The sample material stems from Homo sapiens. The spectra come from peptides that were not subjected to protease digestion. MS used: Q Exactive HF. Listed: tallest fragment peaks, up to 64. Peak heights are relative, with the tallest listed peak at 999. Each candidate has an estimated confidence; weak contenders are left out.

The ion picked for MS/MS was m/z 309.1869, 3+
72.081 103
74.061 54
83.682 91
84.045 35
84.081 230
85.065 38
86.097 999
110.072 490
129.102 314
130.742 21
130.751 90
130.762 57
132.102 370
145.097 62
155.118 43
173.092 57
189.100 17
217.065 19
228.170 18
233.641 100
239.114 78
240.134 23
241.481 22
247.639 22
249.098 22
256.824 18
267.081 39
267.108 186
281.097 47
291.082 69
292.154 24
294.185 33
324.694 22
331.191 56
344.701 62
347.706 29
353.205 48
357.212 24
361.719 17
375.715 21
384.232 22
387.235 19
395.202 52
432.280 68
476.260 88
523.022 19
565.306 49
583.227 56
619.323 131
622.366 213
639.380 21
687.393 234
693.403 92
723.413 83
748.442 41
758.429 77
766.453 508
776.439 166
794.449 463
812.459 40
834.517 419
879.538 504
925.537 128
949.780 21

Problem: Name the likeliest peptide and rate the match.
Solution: HEKVKTAL
ID confidence: firm, 99%
Competing matches: nothing close

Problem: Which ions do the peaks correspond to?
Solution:
- y1, 132.10
- y4, 432.28
- b2, 267.11
- b3, 395.20
- b4++, 247.64
- b5, 622.37
- b6, 723.41
- b7, 794.45
- b2-H2O, 249.10
- b3-H2O++, 189.10
- b4-H2O, 476.26
- b6-H2O++, 353.21
- b7-H2O, 776.44
- a2, 239.11
- a7, 766.45
- internal TA-CO, 145.10
- internal TA, 173.09
- internal KV, 228.17
- internal EKV, 357.21
- imm(V), 72.08
- imm(T), 74.06
- imm(E-H2O), 84.05
- imm(K-NH3), 84.08
- imm(L/I), 86.10
- imm(H), 110.07

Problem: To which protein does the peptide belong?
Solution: Calcitonin gene-related peptide type 1 receptor (CALCRL, Q16602), residues 132 to 139.

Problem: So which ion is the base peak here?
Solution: m/z: 86.097 | Ion: imm(L/I) | Description: the immonium ion of leucine or isoleucine

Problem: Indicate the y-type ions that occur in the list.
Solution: y1 and y4.

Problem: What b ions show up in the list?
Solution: b2, b3, b4, b5, b6 and b7.